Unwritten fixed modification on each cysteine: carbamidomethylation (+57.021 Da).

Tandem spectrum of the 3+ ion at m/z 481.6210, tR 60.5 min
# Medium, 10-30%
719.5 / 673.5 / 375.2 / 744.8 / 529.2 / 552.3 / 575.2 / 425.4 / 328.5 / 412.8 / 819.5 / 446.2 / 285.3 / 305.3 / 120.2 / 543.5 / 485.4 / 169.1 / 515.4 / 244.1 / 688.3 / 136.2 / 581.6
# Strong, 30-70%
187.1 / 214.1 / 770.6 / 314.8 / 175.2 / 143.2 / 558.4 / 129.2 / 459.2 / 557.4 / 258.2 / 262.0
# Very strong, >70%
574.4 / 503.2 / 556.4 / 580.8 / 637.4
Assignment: FKGLPINVAQLSR [0.99]
Mods: none | Elemental formula: C66H111N19O17 | Share of listed intensity explained: 37% | Bond coverage: 8 of 12 | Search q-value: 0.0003 | Species: Methylorubrum extorquens | Order not fixed by the main ion series: F1-L4, I6-N7
Peaks accounted for: 120.2 -> immonium F, 175.2 -> y1, 244.1 -> y2-H2O, 262.0 -> y2, 305.3 -> a3, 375.2 -> y3, 446.2 -> b4, 485.4 -> y4-H2O, 503.2 -> y4, 515.4 -> a5, 543.5 -> b5, 574.4 -> y5, 575.2 -> y5 isotope, 673.5 -> y6, 770.6 -> b7

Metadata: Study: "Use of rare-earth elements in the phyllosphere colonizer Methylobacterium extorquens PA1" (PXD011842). Organism(s): Methylorubrum extorquens PA1. The study examines how rare-earth elements such as La3+ regulate methanol dehydrogenases and other proteins in the phyllosphere bacterium Methylobacterium extorquens PA1. Proteomes of bacteria recovered from Arabidopsis thaliana leaves (in planta) were compared with those of bacteria grown on plates, and La3+-regulated proteins were identified in defined media. Sample details: strain: PA1; material: bacterial cells. Proteolytic enzyme: trypsin. How were the spectra acquired? On Orbitrap Fusion, using HCD. Fragment m/z values are accurate only to about 0.5.